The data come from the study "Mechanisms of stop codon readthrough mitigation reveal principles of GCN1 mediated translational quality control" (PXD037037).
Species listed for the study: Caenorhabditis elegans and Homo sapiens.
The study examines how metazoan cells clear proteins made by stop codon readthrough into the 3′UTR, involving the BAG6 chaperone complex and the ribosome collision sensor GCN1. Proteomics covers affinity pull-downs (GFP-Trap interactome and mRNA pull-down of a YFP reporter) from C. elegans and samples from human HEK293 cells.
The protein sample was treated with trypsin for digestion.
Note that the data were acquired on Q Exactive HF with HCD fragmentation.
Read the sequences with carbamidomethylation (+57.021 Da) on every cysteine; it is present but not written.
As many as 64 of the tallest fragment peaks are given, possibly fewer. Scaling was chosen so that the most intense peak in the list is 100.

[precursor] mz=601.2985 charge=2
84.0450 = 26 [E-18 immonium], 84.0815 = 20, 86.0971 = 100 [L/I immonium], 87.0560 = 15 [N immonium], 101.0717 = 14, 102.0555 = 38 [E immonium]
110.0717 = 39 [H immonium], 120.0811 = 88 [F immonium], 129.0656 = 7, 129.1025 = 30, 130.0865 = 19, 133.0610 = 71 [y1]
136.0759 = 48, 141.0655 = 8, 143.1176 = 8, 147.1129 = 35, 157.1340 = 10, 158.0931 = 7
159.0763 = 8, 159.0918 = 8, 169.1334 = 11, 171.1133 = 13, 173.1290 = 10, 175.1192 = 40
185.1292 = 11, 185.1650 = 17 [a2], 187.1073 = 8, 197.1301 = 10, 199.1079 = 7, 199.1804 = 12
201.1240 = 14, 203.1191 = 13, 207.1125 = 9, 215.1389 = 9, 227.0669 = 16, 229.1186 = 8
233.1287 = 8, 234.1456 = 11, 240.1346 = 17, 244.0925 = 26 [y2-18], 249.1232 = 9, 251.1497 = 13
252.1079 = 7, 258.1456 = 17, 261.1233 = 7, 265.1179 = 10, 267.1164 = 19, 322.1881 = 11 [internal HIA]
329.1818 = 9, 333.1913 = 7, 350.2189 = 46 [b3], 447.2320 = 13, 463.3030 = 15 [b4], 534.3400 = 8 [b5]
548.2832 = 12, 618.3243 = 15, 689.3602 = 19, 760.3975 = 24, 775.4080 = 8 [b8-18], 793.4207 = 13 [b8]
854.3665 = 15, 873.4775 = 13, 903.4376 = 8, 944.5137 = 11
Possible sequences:
* VIHIAGDSFEN: 0.99
Formula: C53H80N14O18; Bonds covered: 5 of 10; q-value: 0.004; From protein: Uncharacterized protein Y92H12BR.3 (Y92H12BR.3, Q9BPN8); Taxon: Caenorhabditis elegans; Precursor neutral mass: 1200.582 Da; Peptide ends: one end was not made by the enzyme